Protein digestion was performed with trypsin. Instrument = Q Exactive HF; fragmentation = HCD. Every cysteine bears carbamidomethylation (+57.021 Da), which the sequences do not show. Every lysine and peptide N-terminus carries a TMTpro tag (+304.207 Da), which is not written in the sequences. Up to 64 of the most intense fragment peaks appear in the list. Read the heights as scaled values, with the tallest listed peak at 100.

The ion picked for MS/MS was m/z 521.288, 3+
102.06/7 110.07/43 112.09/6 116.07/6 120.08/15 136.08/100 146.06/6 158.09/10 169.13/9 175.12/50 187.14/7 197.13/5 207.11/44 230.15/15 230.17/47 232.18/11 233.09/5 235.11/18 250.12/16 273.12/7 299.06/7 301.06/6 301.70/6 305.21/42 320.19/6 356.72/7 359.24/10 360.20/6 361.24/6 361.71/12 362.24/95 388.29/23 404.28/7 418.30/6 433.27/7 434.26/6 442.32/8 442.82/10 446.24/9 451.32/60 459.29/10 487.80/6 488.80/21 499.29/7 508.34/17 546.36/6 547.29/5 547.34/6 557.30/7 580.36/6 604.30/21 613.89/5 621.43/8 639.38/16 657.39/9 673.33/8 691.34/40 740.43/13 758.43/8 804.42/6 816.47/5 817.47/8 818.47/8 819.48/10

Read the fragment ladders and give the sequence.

The neutral mass of the precursor (m/z 521.288, 3+) is 1560.842 Da.

y series, C-terminal residue first, counted from water plus a proton (19.018):
y1 175.12: +156.10 = R
y ion 446.24: +271.12 = a gap that could be D + R
y ion 547.29: +101.05 = T
y ion 604.30: +57.01 = G
y ion 691.34: +87.04 = S
y ion 804.42: +113.08 = L/I
How far from the last y ion to MH+? 757.43 = an unassigned stretch

The b series is read from the N-terminus and starts from a proton (1.007):
b1 362.24: +361.23 = G with the terminal +304.21
b2 459.29: +97.05 = P
b4 657.39: +198.10 = a gap that could be P + T
b5 758.43: +101.04 = T

Combined: GP[198.10]TLSGT[271.12]R. These steps give only the mass of each gap. Any L could be I.

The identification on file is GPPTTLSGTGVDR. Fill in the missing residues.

198.10 = PT (calculated 198.100)
271.12 = GVD (calculated 271.117)
Total: 1560.843 Da calculated, 1560.842 Da from the precursor.

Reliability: very high
Annotated peaks:
mz,ion
362.24,b1
175.12,y1
305.21,tag ion
691.34,y7
604.30,y6
639.38,b4-H2O
740.43,b5-H2O
158.09,y1-NH3
459.29,b2
446.24,y4
657.39,b4
758.43,b5
673.33,y7-H2O
273.12,y2-NH3
112.09,immonium R-NH3
804.42,y8
547.29,y5